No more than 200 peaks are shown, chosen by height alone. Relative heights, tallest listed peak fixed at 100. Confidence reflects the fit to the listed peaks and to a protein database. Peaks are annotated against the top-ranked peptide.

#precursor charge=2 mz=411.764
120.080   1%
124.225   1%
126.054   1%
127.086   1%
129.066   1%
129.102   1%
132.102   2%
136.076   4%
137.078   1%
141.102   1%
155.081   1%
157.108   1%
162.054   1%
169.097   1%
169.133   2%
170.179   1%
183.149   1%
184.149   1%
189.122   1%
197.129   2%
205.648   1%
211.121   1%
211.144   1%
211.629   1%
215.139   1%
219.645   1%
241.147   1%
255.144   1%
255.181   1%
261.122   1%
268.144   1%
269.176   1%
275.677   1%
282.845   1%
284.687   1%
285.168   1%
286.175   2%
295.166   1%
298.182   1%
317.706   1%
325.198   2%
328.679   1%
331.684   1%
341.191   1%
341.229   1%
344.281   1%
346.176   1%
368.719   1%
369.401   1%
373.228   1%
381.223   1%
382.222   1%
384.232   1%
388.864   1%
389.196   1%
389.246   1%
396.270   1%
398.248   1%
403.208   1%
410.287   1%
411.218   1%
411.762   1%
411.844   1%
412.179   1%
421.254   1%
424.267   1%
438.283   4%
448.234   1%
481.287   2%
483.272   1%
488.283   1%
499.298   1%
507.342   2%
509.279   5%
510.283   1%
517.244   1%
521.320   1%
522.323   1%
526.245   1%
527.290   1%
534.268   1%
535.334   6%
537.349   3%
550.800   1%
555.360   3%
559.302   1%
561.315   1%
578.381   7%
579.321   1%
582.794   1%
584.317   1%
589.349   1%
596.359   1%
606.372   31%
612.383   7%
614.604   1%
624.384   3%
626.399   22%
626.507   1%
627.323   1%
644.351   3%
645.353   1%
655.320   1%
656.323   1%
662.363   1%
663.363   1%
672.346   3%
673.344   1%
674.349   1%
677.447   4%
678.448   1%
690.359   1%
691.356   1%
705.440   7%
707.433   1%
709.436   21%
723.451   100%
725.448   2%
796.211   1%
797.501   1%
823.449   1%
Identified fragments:
ion	m/z
b2 +PA	169.097
b3 +R	325.198
b4 +L	438.283
b4++	219.645
b5 +P	535.334
b6 +A	606.372
b7 +V	705.440
b4-NH3	421.254
b6-NH3	589.349
a2	141.102
a4	410.287
a5	507.342
a6	578.381
a7	677.447
prec++	411.762
int. ARL	341.229
a7 isotope	678.448
First choice: PARLPAVV, about even; else VPARLPAV, about even
Neutral mass: 821.513 Da

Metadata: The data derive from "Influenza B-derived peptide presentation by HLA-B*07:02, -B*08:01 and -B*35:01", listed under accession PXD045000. The sample originates from Homo sapiens. Conditions of this sample: strain: C1R.B*07:02; material: B-lymphoblastoid cells; genotype: transfected with HLA-B*07:02; treatment: uninfected; extract: HLA class I peptides immunopurified with W6/32 antibody; fraction: pool 5. The analysis was done without digesting the sample with a protease. Instrument of acquisition: Q Exactive.